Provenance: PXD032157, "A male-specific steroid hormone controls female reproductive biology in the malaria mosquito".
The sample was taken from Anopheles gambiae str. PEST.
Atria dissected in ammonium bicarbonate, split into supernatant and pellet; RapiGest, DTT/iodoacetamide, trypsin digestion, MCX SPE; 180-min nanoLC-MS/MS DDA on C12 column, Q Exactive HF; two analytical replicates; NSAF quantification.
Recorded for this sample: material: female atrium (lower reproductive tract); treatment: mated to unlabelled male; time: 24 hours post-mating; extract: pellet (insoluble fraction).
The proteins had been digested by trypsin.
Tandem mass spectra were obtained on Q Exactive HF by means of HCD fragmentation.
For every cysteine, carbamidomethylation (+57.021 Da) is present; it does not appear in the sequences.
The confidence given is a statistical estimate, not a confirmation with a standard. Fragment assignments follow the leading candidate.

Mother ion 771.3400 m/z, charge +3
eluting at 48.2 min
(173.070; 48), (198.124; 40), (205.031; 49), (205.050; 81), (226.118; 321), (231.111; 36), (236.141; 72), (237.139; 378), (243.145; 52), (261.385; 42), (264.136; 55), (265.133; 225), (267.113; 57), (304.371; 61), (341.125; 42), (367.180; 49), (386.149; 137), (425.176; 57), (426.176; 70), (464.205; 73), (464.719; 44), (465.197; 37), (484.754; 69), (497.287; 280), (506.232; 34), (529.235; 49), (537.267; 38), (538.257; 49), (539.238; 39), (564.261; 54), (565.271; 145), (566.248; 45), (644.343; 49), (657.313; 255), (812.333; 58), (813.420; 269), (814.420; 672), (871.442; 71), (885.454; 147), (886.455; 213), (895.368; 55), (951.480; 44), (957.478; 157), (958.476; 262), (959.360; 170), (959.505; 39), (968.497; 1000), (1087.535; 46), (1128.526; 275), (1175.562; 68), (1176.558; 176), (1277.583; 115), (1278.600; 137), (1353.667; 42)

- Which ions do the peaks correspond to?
  y4 (497.29) | y5 +C (657.31) | y7 +TI (871.44) | y8 +P (968.50) | y8++ (484.75) | y9 +C (1128.53) | b4 (425.18) | b5 +L (538.26) | b7 +NC (812.33) | b8 +M[Oxidation] (959.36) | y8-NH3 (951.48) | b8-CH4SO (895.37) | internal-PQC (386.15)

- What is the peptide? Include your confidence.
  TAHDLNCM[Oxidation]PQCPTICPPQR (prob. 0.99)

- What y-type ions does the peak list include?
  y4, y5, y7, y8 and y9.